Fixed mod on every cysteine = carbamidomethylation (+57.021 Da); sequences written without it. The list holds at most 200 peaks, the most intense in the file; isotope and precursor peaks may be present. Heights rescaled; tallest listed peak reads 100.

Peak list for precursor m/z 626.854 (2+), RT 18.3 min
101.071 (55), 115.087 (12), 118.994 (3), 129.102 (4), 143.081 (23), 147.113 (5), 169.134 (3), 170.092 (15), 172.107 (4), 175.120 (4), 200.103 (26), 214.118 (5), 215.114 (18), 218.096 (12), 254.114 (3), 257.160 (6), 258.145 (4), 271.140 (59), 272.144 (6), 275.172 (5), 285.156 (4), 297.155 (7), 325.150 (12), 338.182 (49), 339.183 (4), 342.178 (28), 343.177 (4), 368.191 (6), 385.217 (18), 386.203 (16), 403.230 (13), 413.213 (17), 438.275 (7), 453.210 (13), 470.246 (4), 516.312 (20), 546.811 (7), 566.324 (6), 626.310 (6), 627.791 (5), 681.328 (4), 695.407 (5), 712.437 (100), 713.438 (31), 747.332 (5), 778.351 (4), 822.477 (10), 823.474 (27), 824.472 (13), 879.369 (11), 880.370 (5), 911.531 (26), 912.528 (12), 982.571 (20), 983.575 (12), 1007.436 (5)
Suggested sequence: AAQAAQPVLQQK
Conf.: 99%
Formula: C54H93N17O17
Calculated mass: 1251.6935 Da
Bonds covered: 9 of 11
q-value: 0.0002
Observed mass: 1251.693 Da
Fragment matches: 147.113 y1, 275.172 y2, 403.230 y3, 516.312 y4, 712.437 y6, 911.531 y8, 982.571 y9, 143.081 b2, 271.140 b3, 342.178 b4, 413.213 b5, 129.102 y1-18, 257.160 y2-18, 258.145 y2-17, 385.217 y3-18, 386.203 y3-17, 695.407 y6-17, 823.474 y7-17, 254.114 b3-17, 325.150 b4-17, 115.087 a2, 172.107 AQ-28 internal, 200.103 AQ internal, 297.155 AQP internal, 368.191 AAQP internal, 101.071 immonium Q, 272.144 b3 isotope, 713.438 y6 isotope, 824.472 y7-17 isotope, 912.528 y8 isotope, 983.575 y9 isotope

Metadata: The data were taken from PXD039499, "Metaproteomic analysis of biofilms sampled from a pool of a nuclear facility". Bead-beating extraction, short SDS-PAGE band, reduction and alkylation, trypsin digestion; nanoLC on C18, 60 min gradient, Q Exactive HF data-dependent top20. Conditions of this sample: organism: biofilm bacterial community (Sphingomonas, Caulobacter, Acidovorax); material: biofilm scraped from pool wall; setting: storage pool for radioactive materials in a nuclear facility. Proteolytic enzyme: trypsin. Instrument | Q Exactive HF.